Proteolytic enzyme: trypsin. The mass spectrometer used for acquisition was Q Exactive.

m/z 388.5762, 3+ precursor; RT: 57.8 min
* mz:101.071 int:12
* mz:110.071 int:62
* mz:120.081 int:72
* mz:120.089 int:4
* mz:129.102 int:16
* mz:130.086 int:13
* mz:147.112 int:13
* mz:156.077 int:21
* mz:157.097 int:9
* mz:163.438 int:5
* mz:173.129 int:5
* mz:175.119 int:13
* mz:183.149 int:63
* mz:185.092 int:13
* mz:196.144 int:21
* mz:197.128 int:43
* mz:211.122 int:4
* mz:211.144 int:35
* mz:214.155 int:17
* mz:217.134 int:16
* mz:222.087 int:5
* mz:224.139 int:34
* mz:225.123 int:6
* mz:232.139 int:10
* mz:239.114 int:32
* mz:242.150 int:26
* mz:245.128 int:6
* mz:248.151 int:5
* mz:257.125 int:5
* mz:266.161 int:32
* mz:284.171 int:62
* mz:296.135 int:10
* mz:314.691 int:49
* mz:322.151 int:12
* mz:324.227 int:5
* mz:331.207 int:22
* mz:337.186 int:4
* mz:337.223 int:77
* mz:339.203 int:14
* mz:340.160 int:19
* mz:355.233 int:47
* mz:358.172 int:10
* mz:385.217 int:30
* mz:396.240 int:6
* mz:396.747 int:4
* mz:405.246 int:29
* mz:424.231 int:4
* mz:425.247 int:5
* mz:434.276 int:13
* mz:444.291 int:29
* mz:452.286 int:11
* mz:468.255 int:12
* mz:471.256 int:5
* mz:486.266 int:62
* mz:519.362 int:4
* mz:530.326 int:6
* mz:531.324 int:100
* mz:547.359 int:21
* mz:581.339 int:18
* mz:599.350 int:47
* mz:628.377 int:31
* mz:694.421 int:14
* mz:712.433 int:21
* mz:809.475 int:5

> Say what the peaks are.
a1 (101.07); H immonium (110.07); y1-H2O (129.10); y1-NH3 (130.09); y1 (147.11); int. LP-CO (183.15); int. LP (211.14); a2 (214.16); b2-H2O (224.14); b2-NH3 (225.12); int. TH (239.11); b2 (242.15); y2-H2O (266.16); y2 (284.17); int. TTH-H2O (322.15); int. LLP (324.23); b3-H2O (337.22); int. TTH (340.16); b3 (355.23); y3 (385.22); y7-H2O^2 (396.24); y7^2 (405.25); b4-H2O (434.28); b4 (452.29); y4-H2O (468.26); y4 (486.27); b5-H2O (547.36); y5-H2O (581.34); y5 (599.35); y6-H2O (694.42); y6 (712.43)

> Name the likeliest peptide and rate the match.
QLLPLLTTHK (high, 99%)